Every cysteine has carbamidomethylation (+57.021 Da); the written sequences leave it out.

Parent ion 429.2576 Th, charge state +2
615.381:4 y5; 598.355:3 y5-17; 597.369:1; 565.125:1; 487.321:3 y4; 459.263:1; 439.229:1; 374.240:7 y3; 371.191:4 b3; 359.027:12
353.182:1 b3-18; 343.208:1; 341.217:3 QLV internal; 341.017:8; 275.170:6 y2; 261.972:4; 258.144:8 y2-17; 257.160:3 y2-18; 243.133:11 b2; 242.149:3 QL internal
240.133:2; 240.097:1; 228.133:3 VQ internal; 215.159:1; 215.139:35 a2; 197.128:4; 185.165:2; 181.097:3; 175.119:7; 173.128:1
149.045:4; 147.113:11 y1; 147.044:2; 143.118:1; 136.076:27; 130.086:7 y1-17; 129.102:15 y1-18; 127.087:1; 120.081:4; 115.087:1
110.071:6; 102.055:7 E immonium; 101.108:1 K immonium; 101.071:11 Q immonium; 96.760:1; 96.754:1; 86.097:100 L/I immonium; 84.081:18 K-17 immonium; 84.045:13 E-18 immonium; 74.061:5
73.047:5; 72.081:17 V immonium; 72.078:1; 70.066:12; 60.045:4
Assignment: LEQLVQK - 0.99
Monoisotopic mass: 856.5018 Da
Precursor mass error: -1.4 ppm
Share of listed intensity explained: 70%
Bond coverage: 5 of 6
Source protein: eIF3a PCI domain-containing protein (TRIADDRAFT_50583, B3S2S1)
Residues: 548-554
Order not fixed by the main ion series: L1-E2

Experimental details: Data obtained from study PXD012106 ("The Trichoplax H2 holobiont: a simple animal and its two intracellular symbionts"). Organism of origin: Trichoplax sp. H2. Sample conditions: material: whole animals. Digestion of the proteins employed trypsin. Instrument: Q Exactive; fragmentation: HCD.